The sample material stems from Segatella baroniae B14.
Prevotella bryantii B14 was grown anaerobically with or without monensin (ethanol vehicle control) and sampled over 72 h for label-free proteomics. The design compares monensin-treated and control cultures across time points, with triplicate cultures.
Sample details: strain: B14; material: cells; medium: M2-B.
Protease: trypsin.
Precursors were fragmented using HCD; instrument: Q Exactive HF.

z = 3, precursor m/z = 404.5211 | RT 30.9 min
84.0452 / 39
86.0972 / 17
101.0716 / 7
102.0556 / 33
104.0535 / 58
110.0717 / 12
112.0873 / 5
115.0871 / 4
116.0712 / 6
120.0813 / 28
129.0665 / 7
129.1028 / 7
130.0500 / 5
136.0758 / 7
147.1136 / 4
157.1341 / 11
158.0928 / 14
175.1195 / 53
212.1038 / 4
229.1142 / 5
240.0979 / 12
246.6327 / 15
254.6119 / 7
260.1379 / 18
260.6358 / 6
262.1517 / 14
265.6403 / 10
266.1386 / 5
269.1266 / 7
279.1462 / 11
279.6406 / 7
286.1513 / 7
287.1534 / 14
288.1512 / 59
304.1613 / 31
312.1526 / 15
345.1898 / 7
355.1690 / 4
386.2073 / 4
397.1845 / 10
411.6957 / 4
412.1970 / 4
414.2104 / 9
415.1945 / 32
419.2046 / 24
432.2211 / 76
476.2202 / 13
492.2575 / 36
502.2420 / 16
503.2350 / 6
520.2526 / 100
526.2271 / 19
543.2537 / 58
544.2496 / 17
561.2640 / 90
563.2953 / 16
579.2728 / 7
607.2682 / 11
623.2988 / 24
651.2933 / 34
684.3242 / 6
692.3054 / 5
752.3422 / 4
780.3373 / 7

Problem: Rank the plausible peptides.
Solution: FRDTMEQER (99%)

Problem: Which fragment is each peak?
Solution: {"imm(E-H2O)": 84.0452, "imm(Q)": 101.0716, "imm(E)": 102.0556, "imm(M)": 104.0535, "imm(R-NH3)": 112.0873, "imm(F)": 120.0813, "y1-NH3": 158.0928, "y1": 175.1195, "y2-H2O": 286.1513, "b2-NH3": 287.1534, "y2": 304.1613, "y6^2": 397.1845, "y3-H2O": 414.2104, "y3-NH3": 415.1945, "b3": 419.2046, "y3": 432.2211, "a4": 492.2575, "b4-H2O": 502.2420, "b4": 520.2526, "y4-H2O": 543.2537, "y4": 561.2640, "a5": 623.2988, "b5": 651.2933, "y5": 692.3054, "a6": 752.3422, "b6": 780.3373}